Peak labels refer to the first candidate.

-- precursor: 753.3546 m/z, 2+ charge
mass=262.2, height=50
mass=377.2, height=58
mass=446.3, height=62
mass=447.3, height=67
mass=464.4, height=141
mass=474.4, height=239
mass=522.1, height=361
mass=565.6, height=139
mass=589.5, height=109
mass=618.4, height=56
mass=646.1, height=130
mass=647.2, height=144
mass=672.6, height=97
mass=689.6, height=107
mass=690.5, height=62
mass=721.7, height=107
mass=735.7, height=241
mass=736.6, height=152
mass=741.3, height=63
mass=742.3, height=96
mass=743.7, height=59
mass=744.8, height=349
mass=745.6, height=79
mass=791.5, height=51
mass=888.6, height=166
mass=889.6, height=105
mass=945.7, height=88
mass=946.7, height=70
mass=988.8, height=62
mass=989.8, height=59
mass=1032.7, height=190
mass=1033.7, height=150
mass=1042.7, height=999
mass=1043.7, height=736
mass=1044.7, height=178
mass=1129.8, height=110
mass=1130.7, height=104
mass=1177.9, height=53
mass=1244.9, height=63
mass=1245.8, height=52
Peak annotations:
* 474.4 = y4
* 791.5 = y7
* 888.6 = y8
* 945.7 = y9
* 1042.7 = y10
* 522.1 = y10^2
* 565.6 = y11^2
* 647.2 = y12^2
* 464.4 = b4
* 618.4 = b6
* 1032.7 = b10
* 1244.9 = b12
* 446.3 = b4-H2O
* 447.3 = b4-NH3
* 1129.8 = y11 or b11
* 744.8 = precursor-H2O^2
* 889.6 = y8 iso1
* 1033.7 = b10 iso1
* 1043.7 = y10 iso1
* 1245.8 = b12 iso1
Best match: VNYSPGPPGYPDSR
Estimated probability: 99%
Mods: none | Share of listed intensity explained: 69% | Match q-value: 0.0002 | Order not fixed by the main ion series: V1-N2, P8-Y10, P11-D12, S13-R14

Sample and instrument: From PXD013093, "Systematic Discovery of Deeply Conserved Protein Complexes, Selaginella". The sample was prepared from Selaginella moellendorffii. Digested with trypsin. Data acquired on Orbitrap Fusion Lumos. The fragment scans are low resolution (about ±0.5 m/z).